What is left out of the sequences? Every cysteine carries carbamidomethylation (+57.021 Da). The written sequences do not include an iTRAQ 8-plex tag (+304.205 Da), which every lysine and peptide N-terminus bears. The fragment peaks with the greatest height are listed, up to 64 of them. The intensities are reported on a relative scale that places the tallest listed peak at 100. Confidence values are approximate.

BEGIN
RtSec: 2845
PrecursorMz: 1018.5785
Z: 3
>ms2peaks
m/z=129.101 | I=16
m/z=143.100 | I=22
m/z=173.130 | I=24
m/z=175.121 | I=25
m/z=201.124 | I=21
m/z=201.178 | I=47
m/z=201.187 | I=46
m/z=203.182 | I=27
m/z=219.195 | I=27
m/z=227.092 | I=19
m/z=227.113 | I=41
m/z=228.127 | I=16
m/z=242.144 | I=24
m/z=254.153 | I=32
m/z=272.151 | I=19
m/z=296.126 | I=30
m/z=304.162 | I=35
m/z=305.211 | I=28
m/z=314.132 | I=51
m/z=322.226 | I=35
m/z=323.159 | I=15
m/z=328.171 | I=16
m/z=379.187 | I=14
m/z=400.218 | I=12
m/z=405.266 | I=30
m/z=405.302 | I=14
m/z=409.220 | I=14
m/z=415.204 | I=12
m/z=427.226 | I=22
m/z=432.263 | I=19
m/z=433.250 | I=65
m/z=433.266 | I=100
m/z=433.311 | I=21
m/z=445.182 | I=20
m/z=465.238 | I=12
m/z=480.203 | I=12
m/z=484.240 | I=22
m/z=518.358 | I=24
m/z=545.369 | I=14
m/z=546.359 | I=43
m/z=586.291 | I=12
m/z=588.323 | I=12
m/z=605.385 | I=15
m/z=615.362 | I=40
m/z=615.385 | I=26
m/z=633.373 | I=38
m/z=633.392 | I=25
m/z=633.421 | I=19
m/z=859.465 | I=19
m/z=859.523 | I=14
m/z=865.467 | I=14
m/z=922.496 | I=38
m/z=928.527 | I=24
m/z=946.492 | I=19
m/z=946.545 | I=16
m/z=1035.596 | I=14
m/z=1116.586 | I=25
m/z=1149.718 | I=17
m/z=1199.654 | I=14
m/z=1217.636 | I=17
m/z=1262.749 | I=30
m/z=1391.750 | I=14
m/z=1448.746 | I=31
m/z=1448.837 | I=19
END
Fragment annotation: 175.121 [y1+], 304.162 [y2+], 433.250 [y4++], 1035.596 [y6+], 1262.749 [y8+], 433.266 [b1+], 546.359 [b2+], 633.392 [b3+], 615.385 [b3-H2O+], 1199.654 [b9-H2O+], 518.358 [a2+], 605.385 [a3+], 400.218 [internal-GTLQ], 484.240 [internal-PESLG]
Sequence: QLSPESLGTLQFGELNLGKEER
Reliability: 90%
Molecular formula: C120[13C]14H221N35[15N]2O43; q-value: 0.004; Neutral mass: 3052.714 Da

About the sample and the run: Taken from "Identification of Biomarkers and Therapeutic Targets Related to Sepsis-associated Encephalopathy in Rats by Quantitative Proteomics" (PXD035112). The sample analysed here came from Rattus norvegicus. Experimental condition: strain: Sprague-Dawley; material: whole brain tissue; time: 24 h after surgery; mixed groups: cecal ligation and puncture sepsis and sham surgery. The enzyme used for digestion was trypsin. The data come from TripleTOF 5600.